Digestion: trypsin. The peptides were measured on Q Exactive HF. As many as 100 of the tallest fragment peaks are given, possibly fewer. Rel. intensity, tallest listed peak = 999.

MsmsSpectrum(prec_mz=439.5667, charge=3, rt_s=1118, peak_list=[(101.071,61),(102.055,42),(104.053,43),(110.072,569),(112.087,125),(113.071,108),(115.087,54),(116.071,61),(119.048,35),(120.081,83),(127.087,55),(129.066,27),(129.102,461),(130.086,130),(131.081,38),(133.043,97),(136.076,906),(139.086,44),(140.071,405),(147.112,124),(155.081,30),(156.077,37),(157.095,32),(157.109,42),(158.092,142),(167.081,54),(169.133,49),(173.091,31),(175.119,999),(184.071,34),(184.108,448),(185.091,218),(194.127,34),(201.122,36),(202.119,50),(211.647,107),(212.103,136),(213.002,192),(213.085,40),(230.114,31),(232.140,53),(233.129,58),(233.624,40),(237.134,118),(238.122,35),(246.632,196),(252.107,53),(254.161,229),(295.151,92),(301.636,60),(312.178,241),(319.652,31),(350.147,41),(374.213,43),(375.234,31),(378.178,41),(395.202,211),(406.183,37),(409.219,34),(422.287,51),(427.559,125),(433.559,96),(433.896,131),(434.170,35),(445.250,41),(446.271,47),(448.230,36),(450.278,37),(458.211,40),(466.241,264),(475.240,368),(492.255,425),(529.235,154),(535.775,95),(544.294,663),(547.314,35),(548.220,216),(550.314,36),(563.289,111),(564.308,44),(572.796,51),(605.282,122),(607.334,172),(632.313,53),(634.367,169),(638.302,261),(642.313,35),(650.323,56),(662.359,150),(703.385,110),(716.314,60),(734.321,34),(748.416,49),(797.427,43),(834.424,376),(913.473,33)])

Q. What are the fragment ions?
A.
a1 101.071
imm. H 110.072
imm. R-NH3 112.087
imm. Y 136.076
y1-H2O 157.109
y1-NH3 158.092
y1 175.119
a2 202.119
b2-H2O 212.103
b2-NH3 213.085
b2 230.114
b4-H2O++ 233.129
b4-NH3++ 233.624
y3++ 238.122
int PR 254.161
y2-NH3 295.151
y2 312.178
y4++ 319.652
p-H2O+++ 433.559
p-NH3+++ 433.896
int PRPV 450.278
y3-NH3 458.211
b4-NH3 466.241
y3 475.240
y8-NH3++ 535.775
y8++ 544.294
b5-NH3 563.289
y4 638.302
b6-NH3 662.359
y6 834.424

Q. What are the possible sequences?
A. QTPRPVYYHR
Confidence in the match: 0.99

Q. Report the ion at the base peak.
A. m/z 175.119 = y1; the last residue (R), charge 1+.